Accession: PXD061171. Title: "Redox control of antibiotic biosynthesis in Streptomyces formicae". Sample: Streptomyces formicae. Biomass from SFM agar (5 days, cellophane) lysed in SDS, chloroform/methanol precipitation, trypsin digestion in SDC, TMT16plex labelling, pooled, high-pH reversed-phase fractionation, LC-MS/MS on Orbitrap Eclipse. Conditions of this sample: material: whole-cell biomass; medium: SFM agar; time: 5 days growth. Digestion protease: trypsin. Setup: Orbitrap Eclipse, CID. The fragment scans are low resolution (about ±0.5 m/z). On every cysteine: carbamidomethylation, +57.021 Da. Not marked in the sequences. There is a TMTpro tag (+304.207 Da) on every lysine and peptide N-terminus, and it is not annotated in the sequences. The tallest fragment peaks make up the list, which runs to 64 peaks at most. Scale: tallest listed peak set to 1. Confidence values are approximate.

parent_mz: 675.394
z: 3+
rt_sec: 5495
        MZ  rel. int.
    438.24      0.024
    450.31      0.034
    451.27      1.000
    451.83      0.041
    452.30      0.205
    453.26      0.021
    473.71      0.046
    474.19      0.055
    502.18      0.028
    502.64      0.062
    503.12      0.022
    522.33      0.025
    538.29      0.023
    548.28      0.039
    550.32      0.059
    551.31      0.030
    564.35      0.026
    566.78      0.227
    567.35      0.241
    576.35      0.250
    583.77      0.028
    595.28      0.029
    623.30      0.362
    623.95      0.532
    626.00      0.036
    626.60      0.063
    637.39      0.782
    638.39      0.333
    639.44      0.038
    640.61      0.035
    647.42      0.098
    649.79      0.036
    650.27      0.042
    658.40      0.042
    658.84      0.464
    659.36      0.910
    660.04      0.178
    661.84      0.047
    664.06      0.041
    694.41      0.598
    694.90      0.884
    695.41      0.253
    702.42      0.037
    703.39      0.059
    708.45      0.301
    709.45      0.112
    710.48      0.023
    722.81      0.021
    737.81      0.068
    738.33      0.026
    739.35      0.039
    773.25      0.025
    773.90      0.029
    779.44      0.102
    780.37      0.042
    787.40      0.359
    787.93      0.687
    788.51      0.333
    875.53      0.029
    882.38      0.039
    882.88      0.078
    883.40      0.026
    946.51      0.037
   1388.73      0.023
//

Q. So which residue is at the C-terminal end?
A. It is lysine (K).

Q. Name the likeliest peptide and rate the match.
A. {"VLDATAAGELAAWK": "near certain, 99%"}

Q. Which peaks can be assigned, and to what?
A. 451.27 -> y1, 623.30 -> b10²⁺, 637.39 -> y2, 638.39 -> y2 M+1, 659.36 -> b11²⁺, 694.41 -> b12²⁺, 703.39 -> b4, 708.45 -> y3, 709.45 -> y3 M+1, 779.44 -> y4, 780.37 -> y4 M+1, 787.40 -> b13²⁺, 946.51 -> b7

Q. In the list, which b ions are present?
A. b4, b7, b10, b11, b12 and b13.

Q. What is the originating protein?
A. glycogen phosphorylase (KY5_5584, A0A291QG66), residues 740 to 753.

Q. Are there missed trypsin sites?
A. Missed cleavages: none.

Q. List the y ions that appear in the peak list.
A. y1, y2, y3 and y4.